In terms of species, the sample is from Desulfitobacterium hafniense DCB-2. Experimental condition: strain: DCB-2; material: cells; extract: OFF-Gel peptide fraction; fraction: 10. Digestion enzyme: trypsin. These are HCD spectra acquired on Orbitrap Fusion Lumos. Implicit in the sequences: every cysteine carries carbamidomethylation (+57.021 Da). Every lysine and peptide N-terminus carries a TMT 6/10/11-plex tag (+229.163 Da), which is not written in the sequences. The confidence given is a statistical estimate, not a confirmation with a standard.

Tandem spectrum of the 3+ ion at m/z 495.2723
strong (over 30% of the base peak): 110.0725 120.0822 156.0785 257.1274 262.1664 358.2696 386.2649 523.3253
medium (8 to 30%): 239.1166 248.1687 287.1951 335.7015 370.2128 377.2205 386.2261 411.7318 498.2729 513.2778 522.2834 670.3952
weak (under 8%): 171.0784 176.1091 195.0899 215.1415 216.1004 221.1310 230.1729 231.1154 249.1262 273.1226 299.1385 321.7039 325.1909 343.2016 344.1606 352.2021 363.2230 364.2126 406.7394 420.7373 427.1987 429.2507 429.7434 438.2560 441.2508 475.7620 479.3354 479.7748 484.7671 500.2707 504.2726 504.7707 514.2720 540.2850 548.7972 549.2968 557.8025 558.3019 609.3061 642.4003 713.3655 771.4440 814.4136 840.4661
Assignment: GVHFTSQGALTH - 0.99
Modified residues: only the fixed ones | Molecular formula: C63[13C]4H103N18[15N]O19 | Explained intensity: 88% | Bond coverage: 11 of 11 | Source protein: Fructose-1,6-bisphosphatase (Dhaf_4837, B8FZ80) | Residues: 287-298
Fragment ions: 110.0725 immonium H | 120.0822 immonium F | 156.0785 y1 | 215.1415 internal-LT | 216.1004 internal-SQ | 221.1310 y4(2+) | 230.1729 intact tag | 231.1154 internal-FT-H2O | 239.1166 y2-H2O | 249.1262 internal-FT | 257.1274 y2 | 262.1664 b3(2+) | 273.1226 internal-SQG | 287.1951 b1 | 335.7015 b4(2+) | 343.2016 internal-GALT | 344.1606 internal-SQGA | 352.2021 y3-H2O | 358.2696 a2 | 370.2128 y3 | 377.2205 b5-H2O(2+) | 386.2261 b5(2+) | 386.2649 b2 | 420.7373 b6-H2O(2+) | 429.7434 b6(2+) | 441.2508 y4 | 484.7671 b7-H2O(2+) | 498.2729 y5 | 513.2778 b8-H2O(2+) | 522.2834 b8(2+) | 523.3253 b3 | 548.7972 b9-H2O(2+) | 549.2968 b9-H2O(2+) iso1 | 557.8025 b9(2+) | 558.3019 b9(2+) iso1 | 609.3061 y6-NH3 | 642.4003 a4 | 670.3952 b4 | 713.3655 y7 | 771.4440 b5 | 814.4136 y8 | 840.4661 b6-H2O